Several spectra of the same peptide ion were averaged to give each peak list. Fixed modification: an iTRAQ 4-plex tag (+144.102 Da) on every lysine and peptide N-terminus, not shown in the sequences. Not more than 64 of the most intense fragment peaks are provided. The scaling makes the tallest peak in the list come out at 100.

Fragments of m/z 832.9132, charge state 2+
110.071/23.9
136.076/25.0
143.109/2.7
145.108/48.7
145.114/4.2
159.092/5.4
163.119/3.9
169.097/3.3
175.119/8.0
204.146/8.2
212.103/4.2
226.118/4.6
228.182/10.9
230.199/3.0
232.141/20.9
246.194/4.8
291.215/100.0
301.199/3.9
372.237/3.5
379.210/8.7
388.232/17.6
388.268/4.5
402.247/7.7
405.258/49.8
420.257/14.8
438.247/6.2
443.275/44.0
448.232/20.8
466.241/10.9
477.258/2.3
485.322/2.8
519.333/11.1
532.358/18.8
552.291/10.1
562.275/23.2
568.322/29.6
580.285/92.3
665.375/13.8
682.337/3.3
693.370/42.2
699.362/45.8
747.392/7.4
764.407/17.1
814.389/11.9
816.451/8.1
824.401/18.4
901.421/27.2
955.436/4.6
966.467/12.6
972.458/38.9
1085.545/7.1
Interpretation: SFSNIASDMYNK
Confidence: 99%
Other contenders: n/a
Mods: only the fixed ones
Molecular formula: C67[13C]6H113N17[15N]2O23S
Calculated mass: 1663.8119 Da
Share of listed intensity explained: 77%
Ions assigned:
110.071/23.9 = ?
136.076/25.0 = immonium Y
143.109/2.7 = ?
145.108/48.7 = intact tag
145.114/4.2 = ?
159.092/5.4 = ?
163.119/3.9 = ?
169.097/3.3 = ?
175.119/8.0 = ?
204.146/8.2 = a1
212.103/4.2 = ?
226.118/4.6 = ?
228.182/10.9 = ?
230.199/3.0 = ?
232.141/20.9 = b1
246.194/4.8 = ?
291.215/100.0 = y1
301.199/3.9 = ?
372.237/3.5 = ?
379.210/8.7 = b2
388.232/17.6 = y2-NH3
388.268/4.5 = ?
402.247/7.7 = ?
405.258/49.8 = y2
420.257/14.8 = ?
438.247/6.2 = a3
443.275/44.0 = ?
448.232/20.8 = b3-H2O
466.241/10.9 = b3
477.258/2.3 = ?
485.322/2.8 = ?
519.333/11.1 = ?
532.358/18.8 = ?
552.291/10.1 = a4
562.275/23.2 = b4-H2O
568.322/29.6 = y3
580.285/92.3 = b4
665.375/13.8 = a5
682.337/3.3 = y4-NH3
693.370/42.2 = b5
699.362/45.8 = y4
747.392/7.4 = ?
764.407/17.1 = b6
814.389/11.9 = y5
816.451/8.1 = ?
824.401/18.4 = precursor-NH3++
901.421/27.2 = y6
955.436/4.6 = y7-NH3
966.467/12.6 = b8
972.458/38.9 = y7
1085.545/7.1 = y8

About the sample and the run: This one is from Plasmodium falciparum. Peptide fragmentation: HCD.